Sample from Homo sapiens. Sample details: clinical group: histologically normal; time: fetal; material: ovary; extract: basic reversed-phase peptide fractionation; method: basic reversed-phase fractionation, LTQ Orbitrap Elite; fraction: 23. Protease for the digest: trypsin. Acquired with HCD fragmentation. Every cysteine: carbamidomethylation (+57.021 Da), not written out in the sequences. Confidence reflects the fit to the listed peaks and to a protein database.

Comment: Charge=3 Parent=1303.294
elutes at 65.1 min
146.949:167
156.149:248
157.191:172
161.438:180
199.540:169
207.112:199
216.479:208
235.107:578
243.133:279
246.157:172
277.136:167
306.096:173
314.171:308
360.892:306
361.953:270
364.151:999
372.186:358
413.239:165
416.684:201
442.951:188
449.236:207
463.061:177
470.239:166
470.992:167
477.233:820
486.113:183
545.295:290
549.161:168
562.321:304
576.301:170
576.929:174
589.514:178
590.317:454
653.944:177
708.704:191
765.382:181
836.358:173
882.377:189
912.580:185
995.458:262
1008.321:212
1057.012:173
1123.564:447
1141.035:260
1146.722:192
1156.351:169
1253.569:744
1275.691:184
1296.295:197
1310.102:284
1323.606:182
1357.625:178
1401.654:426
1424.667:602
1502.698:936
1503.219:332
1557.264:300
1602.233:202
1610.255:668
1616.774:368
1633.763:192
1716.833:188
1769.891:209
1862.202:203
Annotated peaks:
y2+ 246.16
y7+ 882.38
y8+ 995.46
y9+ 1123.56
y11+ 1401.65
y12++ 765.38
y13+ 1616.77
y20++ 1253.57
y23++ 1424.67
y25++ 1502.70
y27++ 1610.26
b2+ 235.11
b3+ 364.15
b4+ 477.23
b5+ 590.32
a2+ 207.11
a4+ 449.24
a5+ 562.32
EL internal 243.13
AEL internal 314.17
VSQG internal 372.19
Peptide call: YAELLVSQGVVN[Deamidated]QPEYEEEISKYDKICEEAFAR (prob. 0.55); else YAELLVSQGVVNQ[Deamidated]PEYEEEISKYDKICEEAFAR (prob. 0.35)
Organism: Homo sapiens